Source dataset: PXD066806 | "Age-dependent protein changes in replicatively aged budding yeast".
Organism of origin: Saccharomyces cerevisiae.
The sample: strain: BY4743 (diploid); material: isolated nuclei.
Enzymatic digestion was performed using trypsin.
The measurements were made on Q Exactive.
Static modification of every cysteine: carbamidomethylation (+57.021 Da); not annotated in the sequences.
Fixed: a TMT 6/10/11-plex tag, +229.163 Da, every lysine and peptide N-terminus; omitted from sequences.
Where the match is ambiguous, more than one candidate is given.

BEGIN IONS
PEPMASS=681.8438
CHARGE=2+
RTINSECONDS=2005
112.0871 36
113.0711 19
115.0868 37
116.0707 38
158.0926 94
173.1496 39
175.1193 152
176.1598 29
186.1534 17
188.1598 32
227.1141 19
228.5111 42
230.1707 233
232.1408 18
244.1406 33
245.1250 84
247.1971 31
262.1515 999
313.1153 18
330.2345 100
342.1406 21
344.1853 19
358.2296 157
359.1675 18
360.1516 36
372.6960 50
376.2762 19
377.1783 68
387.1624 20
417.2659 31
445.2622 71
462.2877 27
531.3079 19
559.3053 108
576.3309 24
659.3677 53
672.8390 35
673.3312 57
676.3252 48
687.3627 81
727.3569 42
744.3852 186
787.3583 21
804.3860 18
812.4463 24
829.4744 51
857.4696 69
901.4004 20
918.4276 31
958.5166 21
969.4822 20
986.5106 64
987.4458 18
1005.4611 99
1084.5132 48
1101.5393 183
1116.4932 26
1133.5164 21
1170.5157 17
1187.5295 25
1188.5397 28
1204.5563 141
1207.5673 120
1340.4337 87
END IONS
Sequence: QSNQGLEDSR
Confidence: firm, 99%
PTMs: only the fixed ones
Molecular formula: C51[13C]4H92N17[15N]O22
Precursor mass error: -0.6 ppm
Matched intensity: 78%
Bond coverage: 9 of 9
Protein match: Pheromone-processing carboxypeptidase KEX1 (KEX1, P09620)
Organism: Saccharomyces cerevisiae
Fragment assignments: [(112.0871, "imm. R-NH3"), (158.0926, "y1-NH3"), (175.1193, "y1"), (230.1707, "tag ion"), (244.1406, "y2-H2O"), (245.1250, "y2-NH3"), (262.1515, "y2"), (330.2345, "a1"), (358.2296, "b1"), (359.1675, "y3-H2O"), (360.1516, "y3-NH3"), (377.1783, "y3"), (387.1624, "internal SNQG"), (417.2659, "a2"), (445.2622, "b2"), (531.3079, "a3"), (559.3053, "b3"), (659.3677, "a4"), (672.8390, "precursor-H2O(2+)"), (673.3312, "precursor-NH3(2+)"), (676.3252, "y6"), (687.3627, "b4"), (727.3569, "b5-NH3"), (744.3852, "b5"), (787.3583, "y7-NH3"), (804.3860, "y7"), (829.4744, "a6"), (857.4696, "b6"), (901.4004, "y8-NH3"), (918.4276, "y8"), (958.5166, "a7"), (969.4822, "b7-NH3"), (986.5106, "b7"), (987.4458, "y9-H2O"), (1005.4611, "y9"), (1084.5132, "b8-NH3"), (1101.5393, "b8")]